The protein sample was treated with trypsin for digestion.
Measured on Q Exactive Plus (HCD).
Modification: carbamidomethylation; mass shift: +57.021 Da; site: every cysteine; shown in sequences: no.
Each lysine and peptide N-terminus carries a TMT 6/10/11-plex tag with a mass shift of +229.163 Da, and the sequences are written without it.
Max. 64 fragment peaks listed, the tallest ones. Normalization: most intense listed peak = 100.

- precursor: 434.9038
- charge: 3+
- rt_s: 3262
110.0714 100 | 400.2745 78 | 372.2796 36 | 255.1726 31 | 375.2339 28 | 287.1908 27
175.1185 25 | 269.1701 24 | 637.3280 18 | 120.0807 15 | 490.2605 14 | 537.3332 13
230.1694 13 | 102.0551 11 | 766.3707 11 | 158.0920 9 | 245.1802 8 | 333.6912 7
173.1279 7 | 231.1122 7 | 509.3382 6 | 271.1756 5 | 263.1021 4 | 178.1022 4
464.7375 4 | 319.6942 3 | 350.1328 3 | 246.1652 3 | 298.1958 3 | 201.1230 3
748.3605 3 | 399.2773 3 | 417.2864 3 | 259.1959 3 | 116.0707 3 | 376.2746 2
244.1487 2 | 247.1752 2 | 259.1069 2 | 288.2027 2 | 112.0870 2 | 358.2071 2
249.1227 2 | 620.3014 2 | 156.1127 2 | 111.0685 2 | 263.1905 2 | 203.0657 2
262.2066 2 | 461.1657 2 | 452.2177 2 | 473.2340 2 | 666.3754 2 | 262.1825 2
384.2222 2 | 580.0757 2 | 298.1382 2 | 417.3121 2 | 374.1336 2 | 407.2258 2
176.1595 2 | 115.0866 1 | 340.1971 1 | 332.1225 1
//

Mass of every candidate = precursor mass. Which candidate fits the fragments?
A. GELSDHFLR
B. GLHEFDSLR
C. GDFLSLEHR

Select B (GLHEFDSLR).

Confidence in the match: very strong, 99%
Interpreted peaks:
| m/z | ion |
|---|---|
| 110.07 | immonium H |
| 400.27 | b2 |
| 372.28 | a2 |
| 375.23 | y3 |
| 287.19 | b1 |
| 175.12 | y1 |
| 269.17 | b3++ |
| 637.33 | y5 |
| 120.08 | immonium F |
| 490.26 | y4 |
| 537.33 | b3 |
| 230.17 | cleaved tag |
| 102.06 | immonium E |
| 766.37 | y6 |
| 158.09 | y1-NH3 |
| 333.69 | b4++ |
| 173.13 | SL-CO internal |
| 509.34 | a3 |
| 271.18 | y2-NH3 |
| 263.10 | FD internal |
| 464.74 | b6++ |
| 350.13 | FDS internal |
| 201.12 | SL internal |
| 748.36 | y6-H2O |
| 259.20 | a1 |
| 288.20 | y2 |
| 112.09 | immonium R-NH3 |
| 358.21 | y3-NH3 |
| 620.30 | y5-NH3 |
| 203.07 | DS internal |
| 452.22 | y7++ |
| 473.23 | y4-NH3 |
| 666.38 | b4 |
| 407.23 | b5++ |
| 332.12 | FDS-H2O internal |